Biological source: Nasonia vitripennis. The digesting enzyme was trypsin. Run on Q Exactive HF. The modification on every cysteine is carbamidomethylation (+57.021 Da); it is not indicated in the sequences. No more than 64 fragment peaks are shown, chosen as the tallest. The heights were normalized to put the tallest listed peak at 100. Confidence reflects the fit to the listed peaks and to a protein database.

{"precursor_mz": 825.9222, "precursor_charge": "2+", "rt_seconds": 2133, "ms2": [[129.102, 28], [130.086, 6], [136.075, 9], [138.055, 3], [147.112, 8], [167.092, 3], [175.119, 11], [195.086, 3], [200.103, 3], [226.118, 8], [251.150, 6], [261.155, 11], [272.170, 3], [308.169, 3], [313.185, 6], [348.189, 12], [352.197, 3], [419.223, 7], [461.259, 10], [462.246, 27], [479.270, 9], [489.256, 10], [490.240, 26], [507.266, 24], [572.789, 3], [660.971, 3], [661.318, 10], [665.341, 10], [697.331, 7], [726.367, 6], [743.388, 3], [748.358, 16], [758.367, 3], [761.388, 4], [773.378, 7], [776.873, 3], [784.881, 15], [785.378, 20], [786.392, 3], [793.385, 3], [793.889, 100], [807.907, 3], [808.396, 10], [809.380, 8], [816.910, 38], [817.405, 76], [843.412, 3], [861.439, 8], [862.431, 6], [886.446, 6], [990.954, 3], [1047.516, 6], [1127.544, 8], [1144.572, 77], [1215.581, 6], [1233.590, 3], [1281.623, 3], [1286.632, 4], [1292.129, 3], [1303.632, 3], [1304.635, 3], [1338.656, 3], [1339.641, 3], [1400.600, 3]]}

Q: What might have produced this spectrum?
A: {"QALGHPWISGNAASNK": "99%"}

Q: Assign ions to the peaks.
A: {"y1-H2O": 129.102, "y1-NH3": 130.086, "y1": 147.112, "GH-CO internal": 167.092, "GH internal": 195.086, "b2": 200.103, "y2": 261.155, "LGH internal": 308.169, "b3": 313.185, "y3": 348.189, "b4-H2O": 352.197, "y4": 419.223, "a5": 479.270, "b5-H2O": 489.256, "b5-NH3": 490.240, "b5": 507.266, "y11^2": 572.789, "y7": 661.318, "y14^2": 726.367, "y8": 748.358, "b7-NH3": 773.378, "prec-H2O^2": 816.910, "prec-NH3^2": 817.405, "y9": 861.439, "b8-NH3": 886.446, "y10": 1047.516, "y11-NH3": 1127.544, "y11": 1144.572, "b12-NH3": 1215.581, "y12": 1281.623, "b13-NH3": 1286.632, "y13": 1338.656}

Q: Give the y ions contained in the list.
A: y1, y2, y3, y4, y7, y8, y9, y10, y11, y12, y13 and y14.

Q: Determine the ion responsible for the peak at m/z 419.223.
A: The peak at m/z 419.223 belongs to y4, i.e. the last 4 residues (ASNK), charge 1+.

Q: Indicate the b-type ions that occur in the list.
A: b2, b3 and b5.